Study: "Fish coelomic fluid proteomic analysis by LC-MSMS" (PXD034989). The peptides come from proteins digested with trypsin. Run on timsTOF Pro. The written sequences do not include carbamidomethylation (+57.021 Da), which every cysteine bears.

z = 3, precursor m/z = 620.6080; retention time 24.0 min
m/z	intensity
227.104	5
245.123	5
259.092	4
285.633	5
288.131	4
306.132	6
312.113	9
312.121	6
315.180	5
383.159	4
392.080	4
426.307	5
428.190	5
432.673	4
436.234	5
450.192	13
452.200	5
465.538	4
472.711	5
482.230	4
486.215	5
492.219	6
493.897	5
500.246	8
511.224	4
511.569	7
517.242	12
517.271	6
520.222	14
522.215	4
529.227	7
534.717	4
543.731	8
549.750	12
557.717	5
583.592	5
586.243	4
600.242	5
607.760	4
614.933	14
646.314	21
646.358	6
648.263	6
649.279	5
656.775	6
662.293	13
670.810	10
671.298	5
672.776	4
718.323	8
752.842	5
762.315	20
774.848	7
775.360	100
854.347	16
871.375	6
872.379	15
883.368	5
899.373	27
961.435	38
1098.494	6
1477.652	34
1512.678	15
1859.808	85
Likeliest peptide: (-17.03)-QAEAHQNHWEENVER (prob. 99%)
Theoretical neutral mass: 1858.7983 Da
Error: +2.1 ppm
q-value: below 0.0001
Protein: Apolipoprotein Eb (LOC115183176, A0A674B6N0)
Observed mass: 1858.802 Da
Residues whose order the peaks leave open: A2-E3, N12-R15
Matched peaks: {"y6": 775.360, "prec": 1859.808, "y7": 961.435, "y11": 1477.652, "b8": 899.373, "y5": 646.314, "b7": 762.315, "prec-NH3+++": 614.933, "y10-NH3++": 662.293, "b8++": 450.192, "y8++": 549.750, "y10++": 670.810, "y4-NH3": 500.246, "y12++": 774.848, "a8": 871.375, "b6": 648.263, "y8": 1098.494, "y4": 517.271, "b3": 312.121, "y7-NH3++": 472.711, "y14+++": 583.592, "b4": 383.159, "b9-NH3++": 534.717, "int EE": 259.092}